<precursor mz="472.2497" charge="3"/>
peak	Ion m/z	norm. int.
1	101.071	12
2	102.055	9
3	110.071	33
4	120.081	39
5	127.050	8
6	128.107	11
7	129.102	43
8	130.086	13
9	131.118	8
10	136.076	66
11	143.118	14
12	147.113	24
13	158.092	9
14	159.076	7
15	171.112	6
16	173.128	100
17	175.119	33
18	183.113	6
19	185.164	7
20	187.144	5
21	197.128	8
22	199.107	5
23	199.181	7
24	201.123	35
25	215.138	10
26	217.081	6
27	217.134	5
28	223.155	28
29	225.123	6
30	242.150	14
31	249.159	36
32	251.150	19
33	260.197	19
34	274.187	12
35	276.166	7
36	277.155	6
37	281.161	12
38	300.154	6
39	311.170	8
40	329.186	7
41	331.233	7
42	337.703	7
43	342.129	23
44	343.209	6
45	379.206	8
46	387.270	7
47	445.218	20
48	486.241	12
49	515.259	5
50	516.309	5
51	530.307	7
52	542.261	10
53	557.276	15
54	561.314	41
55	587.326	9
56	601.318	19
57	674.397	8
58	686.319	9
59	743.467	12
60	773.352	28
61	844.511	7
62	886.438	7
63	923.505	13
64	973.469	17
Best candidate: SLLQSISEASSHR - secure
Elemental formula: C58H99N19O22; Calculated mass: 1413.7212 Da; Precursor error: +4.3 ppm; Backbone bonds with an ion: 8 of 12; Protein match: Cullin family profile domain-containing protein (PTTT1_LOCUS46899, A0A8J9X6G8); Location: 39-51; Organism: Phaeodactylum tricornutum; Observed mass: 1413.727 Da; Residues whose order the peaks leave open: S1-L2, L3-Q4, S10-H12
Fragment ions: 101.071 = Imm-Q | 102.055 = Imm-E | 110.071 = Imm-H | 158.092 = y1-NH3 | 173.128 = a2 | 175.119 = y1 | 183.113 = b2-H2O | 201.123 = b2 | 486.241 = y4 | 542.261 = y10-H2O++ | 557.276 = y5 | 686.319 = y6 | 773.352 = y7 | 886.438 = y8 | 973.469 = y9

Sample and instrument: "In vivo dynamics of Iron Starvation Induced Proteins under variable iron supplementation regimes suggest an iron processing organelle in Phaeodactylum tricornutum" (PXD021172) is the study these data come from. The material is from Phaeodactylum tricornutum. Conditions of this sample: material: cells. Proteins were proteolysed with trypsin. Spectra from Q Exactive Plus.